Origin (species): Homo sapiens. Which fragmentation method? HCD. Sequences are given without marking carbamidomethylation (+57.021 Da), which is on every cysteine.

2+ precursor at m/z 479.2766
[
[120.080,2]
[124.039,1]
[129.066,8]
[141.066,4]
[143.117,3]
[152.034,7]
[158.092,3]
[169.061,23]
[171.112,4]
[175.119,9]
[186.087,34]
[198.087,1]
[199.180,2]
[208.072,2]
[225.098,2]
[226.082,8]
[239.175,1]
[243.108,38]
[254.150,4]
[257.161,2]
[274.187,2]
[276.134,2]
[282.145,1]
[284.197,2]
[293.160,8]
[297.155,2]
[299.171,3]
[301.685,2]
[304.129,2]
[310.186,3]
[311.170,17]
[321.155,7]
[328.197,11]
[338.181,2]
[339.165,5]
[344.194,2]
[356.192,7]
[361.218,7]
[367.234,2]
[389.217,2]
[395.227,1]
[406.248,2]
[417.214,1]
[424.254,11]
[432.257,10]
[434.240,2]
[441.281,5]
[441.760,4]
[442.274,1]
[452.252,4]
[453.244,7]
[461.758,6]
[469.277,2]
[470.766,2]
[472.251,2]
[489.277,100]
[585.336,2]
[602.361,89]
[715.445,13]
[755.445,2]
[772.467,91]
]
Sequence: GQGLLGASVR, 99%
PTMs: none
Backbone bonds with an ion: 8 of 9
Protein match: Golgi reassembly-stacking protein 1 (GORASP1, Q9BQQ3)
Neutral mass: 956.539 Da
Interpreted peaks: [(129.07, "int GA"), (143.12, "int GL-CO"), (158.09, "a2"), (169.06, "b2-NH3"), (171.11, "int GL"), (175.12, "y1"), (186.09, "b2"), (225.10, "b3-H2O"), (226.08, "b3-NH3"), (243.11, "b3"), (257.16, "y2-NH3"), (274.19, "y2"), (284.20, "int GLL"), (299.17, "int QGL"), (301.69, "y6(2+)"), (328.20, "a4"), (338.18, "b4-H2O"), (339.17, "b4-NH3"), (344.19, "y3-NH3"), (356.19, "b4"), (361.22, "y3"), (432.26, "y4"), (441.28, "a5"), (441.76, "y9-H2O(2+)"), (452.25, "b5-NH3"), (469.28, "b5"), (470.77, "precursor-NH3(2+)"), (472.25, "y5-NH3"), (489.28, "y5"), (585.34, "y6-NH3"), (602.36, "y6"), (715.45, "y7"), (755.45, "y8-NH3"), (772.47, "y8")]